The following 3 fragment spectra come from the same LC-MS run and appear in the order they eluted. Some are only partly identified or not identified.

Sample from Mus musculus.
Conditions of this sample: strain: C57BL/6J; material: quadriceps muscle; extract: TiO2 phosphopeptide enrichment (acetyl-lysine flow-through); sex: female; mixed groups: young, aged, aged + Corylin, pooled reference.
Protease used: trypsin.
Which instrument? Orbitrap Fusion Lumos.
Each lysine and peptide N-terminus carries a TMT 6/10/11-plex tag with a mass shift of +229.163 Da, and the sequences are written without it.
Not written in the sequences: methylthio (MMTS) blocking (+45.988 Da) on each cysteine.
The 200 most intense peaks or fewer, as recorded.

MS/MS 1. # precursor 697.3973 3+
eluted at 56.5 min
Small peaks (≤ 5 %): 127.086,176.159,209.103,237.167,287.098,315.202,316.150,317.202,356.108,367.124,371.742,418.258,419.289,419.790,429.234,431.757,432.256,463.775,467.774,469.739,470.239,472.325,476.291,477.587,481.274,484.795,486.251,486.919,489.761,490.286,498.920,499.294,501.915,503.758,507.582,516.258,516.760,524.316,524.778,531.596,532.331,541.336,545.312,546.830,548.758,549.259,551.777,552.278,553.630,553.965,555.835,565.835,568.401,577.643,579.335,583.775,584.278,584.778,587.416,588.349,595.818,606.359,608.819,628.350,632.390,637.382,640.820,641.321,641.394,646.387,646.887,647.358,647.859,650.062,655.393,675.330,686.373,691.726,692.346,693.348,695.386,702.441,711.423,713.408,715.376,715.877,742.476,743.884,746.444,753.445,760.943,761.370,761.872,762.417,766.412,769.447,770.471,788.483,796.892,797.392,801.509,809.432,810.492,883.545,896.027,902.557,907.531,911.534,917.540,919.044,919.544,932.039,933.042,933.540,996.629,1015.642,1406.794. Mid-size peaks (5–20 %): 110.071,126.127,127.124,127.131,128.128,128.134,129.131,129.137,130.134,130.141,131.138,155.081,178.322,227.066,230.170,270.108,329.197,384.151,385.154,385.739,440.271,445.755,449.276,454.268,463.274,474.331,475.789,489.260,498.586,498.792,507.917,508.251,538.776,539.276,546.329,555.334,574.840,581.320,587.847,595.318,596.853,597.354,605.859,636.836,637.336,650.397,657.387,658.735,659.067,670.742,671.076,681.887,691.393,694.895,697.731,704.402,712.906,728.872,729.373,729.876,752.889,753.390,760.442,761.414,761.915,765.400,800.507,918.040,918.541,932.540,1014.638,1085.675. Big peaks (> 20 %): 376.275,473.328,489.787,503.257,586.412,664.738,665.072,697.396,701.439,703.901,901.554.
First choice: TRTS(+79.97)LHALTVDLPK
Confidence: 45%
Alternative assignments: TRT(+79.97)SLHALTVDLPK, 25%; T(+79.97)RTSLHALTVDLPK, 25%
The fragments leave the site open.
Observed mass: 2089.170 Da
Annotated peaks under the best match:
m/z 110.07: imm. H
m/z 126.13: reporter ion
m/z 127.12: reporter ion
m/z 127.13: reporter ion
m/z 128.13: reporter ion
m/z 128.13: reporter ion
m/z 129.13: reporter ion
m/z 129.14: reporter ion
m/z 130.13: reporter ion
m/z 130.14: reporter ion
m/z 131.14: reporter ion
m/z 209.10: HA internal
m/z 230.17: intact tag
m/z 237.17: y_2 2+
m/z 316.15: TVD internal
m/z 329.20: b_4-H3PO4 2+
m/z 376.28: y_1
m/z 385.74: b_5-H3PO4 2+
m/z 429.23: LTVD internal
m/z 454.27: b_6-H3PO4 2+
m/z 473.33: y_2
m/z 474.33: y_2 13C
m/z 489.79: b_7-H3PO4 2+
m/z 490.29: b_7-H3PO4 2+ 13C
m/z 503.26: b_6 2+
m/z 503.76: b_6 2+ 13C
m/z 538.78: b_7 2+
m/z 539.28: b_7 2+ 13C
m/z 546.33: b_8-H3PO4 2+
m/z 546.83: b_8-H3PO4 2+ 13C
m/z 568.40: y_3-H2O
m/z 586.41: y_3
m/z 587.42: y_3 13C
m/z 595.32: b_8 2+
m/z 595.82: b_8 2+ 13C
m/z 596.85: b_9-H3PO4 2+
m/z 597.35: b_9-H3PO4 2+ 13C
m/z 636.84: b_9-H2O 2+
m/z 637.34: b_9-H2O 2+ 13C
m/z 646.39: b_10-H3PO4 2+
m/z 646.89: b_10-H3PO4 2+ 13C
m/z 657.39: b_4-H3PO4
m/z 664.74: precursor-H3PO4 3+
m/z 665.07: precursor-H3PO4 3+ 13C
m/z 686.37: b_10-H2O 2+
m/z 691.39: precursor-H2O 3+
m/z 691.73: precursor-H2O 3+ 13C
m/z 697.40: precursor 3+
m/z 697.73: precursor 3+ 13C
m/z 701.44: y_4
m/z 702.44: y_4 13C
m/z 703.90: b_11-H3PO4 2+
m/z 704.40: b_11-H3PO4 2+ 13C
m/z 743.88: b_11-H2O 2+
m/z 752.89: b_11 2+
m/z 753.39: b_11 2+ 13C
m/z 753.45: y_12-H3PO4 2+
m/z 760.44: b_12-H3PO4 2+
m/z 760.94: b_12-H3PO4 2+ 13C
m/z 770.47: b_5-H3PO4
m/z 800.51: y_5
m/z 801.51: y_5 13C
m/z 809.43: b_12 2+
m/z 883.55: y_6-H2O
m/z 901.55: y_6
m/z 902.56: y_6 13C
m/z 907.53: b_6-H3PO4
m/z 996.63: y_7-H2O
m/z 1014.64: y_7
m/z 1015.64: y_7 13C
m/z 1085.68: y_8
m/z 1406.79: b_11-H3PO4

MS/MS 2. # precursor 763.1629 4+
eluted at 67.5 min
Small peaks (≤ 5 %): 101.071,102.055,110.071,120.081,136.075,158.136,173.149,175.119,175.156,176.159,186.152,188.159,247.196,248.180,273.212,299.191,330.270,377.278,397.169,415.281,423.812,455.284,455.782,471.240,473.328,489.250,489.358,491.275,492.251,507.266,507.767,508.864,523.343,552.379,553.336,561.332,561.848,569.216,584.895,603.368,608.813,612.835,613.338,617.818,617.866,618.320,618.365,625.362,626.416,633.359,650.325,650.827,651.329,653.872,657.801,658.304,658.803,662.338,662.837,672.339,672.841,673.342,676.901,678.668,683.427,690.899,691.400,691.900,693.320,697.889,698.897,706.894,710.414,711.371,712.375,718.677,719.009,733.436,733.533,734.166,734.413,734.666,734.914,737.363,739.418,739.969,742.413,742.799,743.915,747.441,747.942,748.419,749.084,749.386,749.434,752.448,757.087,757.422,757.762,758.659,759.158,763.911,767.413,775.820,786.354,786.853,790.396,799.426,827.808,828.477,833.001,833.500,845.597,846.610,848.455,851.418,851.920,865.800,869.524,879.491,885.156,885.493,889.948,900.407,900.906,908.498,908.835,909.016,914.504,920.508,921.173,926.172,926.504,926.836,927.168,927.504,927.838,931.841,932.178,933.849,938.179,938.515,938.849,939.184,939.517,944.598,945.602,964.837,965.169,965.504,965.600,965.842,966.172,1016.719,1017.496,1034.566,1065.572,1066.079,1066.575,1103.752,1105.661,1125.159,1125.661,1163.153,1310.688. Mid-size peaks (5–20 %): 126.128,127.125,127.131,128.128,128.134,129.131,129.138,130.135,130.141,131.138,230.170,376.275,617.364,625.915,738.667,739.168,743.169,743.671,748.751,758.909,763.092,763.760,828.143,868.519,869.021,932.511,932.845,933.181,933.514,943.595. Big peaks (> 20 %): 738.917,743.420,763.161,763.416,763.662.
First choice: S(+79.97)GDGKSEDAGELDFSGLLKK
Confidence: 90%
Alternative assignments: SGDGKS(+79.97)EDAGELDFSGLLKK, 10%
The fragments leave the site open.
Precursor error: +1.1 ppm
Bond coverage: 13 of 19
Observed mass: 3048.622 Da
Order not shown by the fragments: G2-D3, G4-K5, S6-D8, G10-E11, G16-L17
Annotated peaks under the best match:
m/z 102.06: imm. E
m/z 120.08: imm. F
m/z 126.13: reporter ion
m/z 127.13: reporter ion
m/z 127.13: reporter ion
m/z 128.13: reporter ion
m/z 128.13: reporter ion
m/z 129.13: reporter ion
m/z 129.14: reporter ion
m/z 130.14: reporter ion
m/z 130.14: reporter ion
m/z 131.14: reporter ion
m/z 230.17: intact tag
m/z 376.28: y_1
m/z 377.28: y_1 13C
m/z 397.17: b_1
m/z 423.81: y_3 2+
m/z 471.24: b_3-H3PO4
m/z 492.25: b_5 2+
m/z 508.86: y_5 2+
m/z 552.38: y_6 2+
m/z 569.22: b_3
m/z 608.81: b_8-H3PO4 2+
m/z 625.92: y_7 2+
m/z 626.42: y_7 2+ 13C
m/z 657.80: b_8 2+
m/z 658.30: b_8 2+ 13C
m/z 658.80: b_8 2+ 13C2
m/z 672.84: b_10-H3PO4 2+
m/z 673.34: b_10-H3PO4 2+ 13C
m/z 683.43: y_8 2+
m/z 693.32: b_9 2+
m/z 733.53: y_2
m/z 737.36: b_11-H3PO4 2+
m/z 738.67: precursor-H3PO4 4+
m/z 738.92: precursor-H3PO4 4+ 13C
m/z 739.17: precursor-H3PO4 4+ 13C2
m/z 739.42: precursor-H3PO4 4+ 13C3
m/z 739.97: y_9 2+
m/z 758.66: precursor-H2O 4+
m/z 758.91: precursor-NH3 4+
m/z 759.16: precursor-NH3 4+ 13C
m/z 763.16: precursor 4+
m/z 786.35: b_11 2+
m/z 786.85: b_11 2+ 13C
m/z 827.81: y_17 3+
m/z 828.14: y_17 3+ 13C
m/z 828.48: y_17 3+ 13C2
m/z 833.00: y_11 2+
m/z 833.50: y_11 2+ 13C
m/z 846.61: y_3
m/z 851.42: b_13-H3PO4 2+
m/z 851.92: b_13-H3PO4 2+ 13C
m/z 868.52: y_12 2+
m/z 869.02: y_12 2+ 13C
m/z 869.52: y_12 2+ 13C2
m/z 885.16: y_19 3+
m/z 885.49: y_19 3+ 13C
m/z 900.41: b_13 2+
m/z 900.91: b_13 2+ 13C
m/z 1016.72: y_5
m/z 1103.75: y_6

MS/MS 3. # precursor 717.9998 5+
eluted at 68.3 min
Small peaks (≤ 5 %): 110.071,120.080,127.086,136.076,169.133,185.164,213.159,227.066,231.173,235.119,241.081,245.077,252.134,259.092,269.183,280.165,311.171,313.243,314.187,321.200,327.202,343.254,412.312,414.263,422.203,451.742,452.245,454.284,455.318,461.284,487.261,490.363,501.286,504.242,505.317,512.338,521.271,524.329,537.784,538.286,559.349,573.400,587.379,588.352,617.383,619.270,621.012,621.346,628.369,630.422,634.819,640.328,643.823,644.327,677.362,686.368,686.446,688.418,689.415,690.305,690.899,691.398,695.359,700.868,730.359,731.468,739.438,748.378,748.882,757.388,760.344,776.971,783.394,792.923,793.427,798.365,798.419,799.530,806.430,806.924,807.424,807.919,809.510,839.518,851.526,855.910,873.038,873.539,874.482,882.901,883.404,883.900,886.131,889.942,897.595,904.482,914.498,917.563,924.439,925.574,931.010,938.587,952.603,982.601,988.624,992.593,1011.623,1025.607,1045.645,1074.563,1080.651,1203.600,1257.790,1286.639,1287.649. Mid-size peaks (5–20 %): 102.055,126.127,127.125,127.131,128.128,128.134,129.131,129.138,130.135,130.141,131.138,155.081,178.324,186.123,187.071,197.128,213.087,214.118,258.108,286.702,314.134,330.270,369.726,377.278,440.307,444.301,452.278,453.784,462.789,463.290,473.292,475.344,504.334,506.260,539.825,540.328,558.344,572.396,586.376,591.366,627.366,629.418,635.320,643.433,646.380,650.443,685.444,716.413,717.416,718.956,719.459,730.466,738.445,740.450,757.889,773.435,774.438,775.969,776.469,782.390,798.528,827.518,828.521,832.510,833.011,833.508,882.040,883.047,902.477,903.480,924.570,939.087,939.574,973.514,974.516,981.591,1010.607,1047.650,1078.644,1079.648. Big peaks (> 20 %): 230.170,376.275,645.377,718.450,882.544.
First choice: LTNSAGEATET(+79.97)LNVIVLDKPGPPTGPVK
Confidence: 98%
Precursor error: -1.4 ppm
Bond coverage: 22 of 27
Observed mass: 3584.963 Da
Order not shown by the fragments: A5-G6, T11-V14, D18-K19
Annotated peaks:
m/z 102.06: imm. E
m/z 126.13: reporter ion
m/z 127.09: PG-CO internal
m/z 127.13: reporter ion
m/z 127.13: reporter ion
m/z 128.13: reporter ion
m/z 128.13: reporter ion
m/z 129.13: reporter ion
m/z 129.14: reporter ion
m/z 130.14: reporter ion
m/z 130.14: reporter ion
m/z 131.14: reporter ion
m/z 155.08: PG internal
m/z 169.13: PV-CO internal
m/z 185.16: VI-CO internal
m/z 186.12: NV-CO internal
m/z 187.07: GE internal
m/z 197.13: PV internal
m/z 213.16: VI internal
m/z 214.12: NV internal
m/z 230.17: intact tag
m/z 231.17: intact tag 13C
m/z 252.13: PGP internal
m/z 258.11: AGE internal
m/z 286.70: y_3 2+
m/z 327.20: LNV internal
m/z 343.25: b_1
m/z 376.28: y_1
m/z 377.28: y_1 13C
m/z 414.26: y_6 2+
m/z 444.30: b_2
m/z 453.78: y_7-H2O 2+
m/z 454.28: y_7-H2O 2+ 13C
m/z 455.32: KP internal
m/z 462.79: y_7 2+
m/z 463.29: y_7 2+ 13C
m/z 473.29: DK internal
m/z 475.34: y_2
m/z 512.34: KPG internal
m/z 539.83: y_9 2+
m/z 540.33: y_9 2+ 13C
m/z 558.34: b_3
m/z 559.35: b_3 13C
m/z 572.40: y_3
m/z 573.40: y_3 13C
m/z 586.38: LDK internal
m/z 587.38: LDK internal 13C
m/z 617.38: a_4
m/z 627.37: b_4-H2O
m/z 628.37: b_4-H2O 13C
m/z 629.42: y_4
m/z 630.42: y_4 13C
m/z 645.38: b_4
m/z 646.38: b_4 13C
m/z 685.44: VLDK internal
m/z 686.45: VLDK internal 13C
m/z 730.47: y_5
m/z 731.47: y_5 13C
m/z 773.44: b_6
m/z 774.44: b_6 13C
m/z 775.97: y_11 2+
m/z 776.47: y_11 2+ 13C
m/z 776.97: y_11 2+ 13C2
m/z 809.51: y_6-H2O
m/z 827.52: y_6
m/z 828.52: y_6 13C
m/z 832.51: y_12 2+
m/z 833.01: y_12 2+ 13C
m/z 833.51: y_12 2+ 13C2
m/z 873.04: y_13-H2O 2+
m/z 873.54: y_13-H2O 2+ 13C
m/z 874.48: a_7
m/z 882.04: y_13 2+
m/z 882.54: y_13 2+ 13C
m/z 883.05: y_13 2+ 13C2
m/z 902.48: b_7
m/z 903.48: b_7 13C
m/z 904.48: b_7 13C2
m/z 924.57: y_7
m/z 925.57: y_7 13C
m/z 938.59: y_14 2+
m/z 973.51: b_8
m/z 974.52: b_8 13C
m/z 981.59: y_8
m/z 982.60: y_8 13C
m/z 1074.56: b_9
m/z 1078.64: y_9
m/z 1079.65: y_9 13C
m/z 1080.65: y_9 13C2
m/z 1203.60: b_10
m/z 1286.64: b_11-H3PO4
m/z 1287.65: b_11-H3PO4 13C